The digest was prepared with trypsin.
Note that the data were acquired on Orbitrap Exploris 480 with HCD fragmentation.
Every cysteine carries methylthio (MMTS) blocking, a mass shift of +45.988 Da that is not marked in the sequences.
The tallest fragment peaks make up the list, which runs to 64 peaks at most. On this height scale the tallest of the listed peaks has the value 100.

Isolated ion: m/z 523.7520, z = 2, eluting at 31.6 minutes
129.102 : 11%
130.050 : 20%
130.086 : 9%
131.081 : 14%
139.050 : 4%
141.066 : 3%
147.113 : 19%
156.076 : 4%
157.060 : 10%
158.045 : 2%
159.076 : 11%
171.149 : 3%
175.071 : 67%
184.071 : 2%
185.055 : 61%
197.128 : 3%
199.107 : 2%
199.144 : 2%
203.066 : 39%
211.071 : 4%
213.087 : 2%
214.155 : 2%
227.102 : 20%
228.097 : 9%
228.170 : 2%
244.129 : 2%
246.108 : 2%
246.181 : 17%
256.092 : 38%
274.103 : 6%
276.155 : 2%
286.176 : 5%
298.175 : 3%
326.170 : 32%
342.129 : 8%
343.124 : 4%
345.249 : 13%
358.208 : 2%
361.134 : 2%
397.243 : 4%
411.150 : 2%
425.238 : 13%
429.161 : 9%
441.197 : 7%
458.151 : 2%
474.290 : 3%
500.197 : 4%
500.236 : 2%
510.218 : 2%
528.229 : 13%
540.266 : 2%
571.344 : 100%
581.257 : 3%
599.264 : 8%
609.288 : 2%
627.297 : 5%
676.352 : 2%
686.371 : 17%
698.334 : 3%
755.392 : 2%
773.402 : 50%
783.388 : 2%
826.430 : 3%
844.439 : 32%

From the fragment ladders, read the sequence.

The precursor at m/z 523.7520 with charge 2+ has a neutral mass of 1045.489 Da.

With water plus a proton (19.018) as the starting point, the y ladder from the C-terminus reads:
y1 147.113: +128.095 = K
y2 246.181: +99.068 = V
y3 345.249: +99.068 = V
y4 474.290: +129.041 = E
y5 571.344: +97.054 = P
y6 686.371: +115.027 = D
y7 773.402: +87.031 = S
y8 844.439: +71.037 = A
Gap from the last y ion to MH+: 202.06 = tentatively A + M, or D + S, order unknown

Here is the b series, read from the N-terminus and starting from a proton (1.007):
b2 203.066: +202.059 = tentatively A + M, or D + S, order unknown
b3 274.103: +71.037 = A
b4 361.134: +87.031 = S

The steps fix <gap 202.059>ASDPEVVK, where a mass stands for residues that they leave open.

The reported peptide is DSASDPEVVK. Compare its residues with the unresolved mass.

202.059 Da is DS, whose residues add up to 202.059.
Whole peptide: calculated 1045.493 Da, measured 1045.489.

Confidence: 99%
Annotated peaks: 129.102 y1-H2O; 130.086 y1-NH3; 131.081 internal SA-CO; 141.066 internal SA-H2O; 147.113 y1; 159.076 internal SA; 171.149 internal VV-CO; 175.071 a2; 185.055 b2-H2O; 199.107 internal PE-CO; 199.144 internal VV; 203.066 b2; 213.087 internal DP; 227.102 internal PE; 228.170 y2-H2O; 246.108 a3; 246.181 y2; 256.092 b3-H2O; 274.103 b3; 286.176 y5²⁺; 326.170 internal PEV; 342.129 internal DPE; 343.124 b4-H2O; 345.249 y3; 361.134 b4; 425.238 internal PEVV; 429.161 internal SDPE; 441.197 internal DPEV; 458.151 b5-H2O; 474.290 y4; 571.344 y5; 686.371 y6; 755.392 y7-H2O; 773.402 y7; 826.430 y8-H2O; 844.439 y8